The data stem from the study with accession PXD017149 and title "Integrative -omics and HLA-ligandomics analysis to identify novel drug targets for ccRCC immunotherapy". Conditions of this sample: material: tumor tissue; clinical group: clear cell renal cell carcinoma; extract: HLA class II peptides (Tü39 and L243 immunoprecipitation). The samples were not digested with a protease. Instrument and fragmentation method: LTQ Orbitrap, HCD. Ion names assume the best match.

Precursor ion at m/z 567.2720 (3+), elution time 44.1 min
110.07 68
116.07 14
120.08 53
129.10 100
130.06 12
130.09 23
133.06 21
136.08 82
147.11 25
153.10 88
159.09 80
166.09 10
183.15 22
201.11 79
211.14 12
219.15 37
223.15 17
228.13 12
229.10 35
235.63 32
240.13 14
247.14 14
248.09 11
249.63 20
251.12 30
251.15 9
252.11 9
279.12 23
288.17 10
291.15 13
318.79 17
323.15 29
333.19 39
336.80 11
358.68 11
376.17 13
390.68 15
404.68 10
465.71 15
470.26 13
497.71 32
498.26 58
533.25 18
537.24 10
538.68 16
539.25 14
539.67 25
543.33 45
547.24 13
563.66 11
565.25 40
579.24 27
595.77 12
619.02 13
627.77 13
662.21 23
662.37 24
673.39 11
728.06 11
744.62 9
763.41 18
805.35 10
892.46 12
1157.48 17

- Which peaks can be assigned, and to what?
  y1 at 147.11 | y2 at 333.19 | y4 at 543.33 | y6 at 763.41 | y7 at 892.46 | b4 at 498.26 | b4^2 at 249.63 | b5^2 at 323.15 | b6^2 at 404.68 | b8^2 at 497.71 | b9 at 1157.48 | b9^2 at 579.24 | b10^2 at 627.77 | y1-H2O at 129.10 | y1-NH3 at 130.09 | a4 at 470.26 | H immonium at 110.07 | F immonium at 120.08 | Y immonium at 136.08 | W immonium at 159.09

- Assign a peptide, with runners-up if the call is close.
  GRFHM(ox)YEGYPLWK
Match confidence: 0.99
Competing matches: nothing close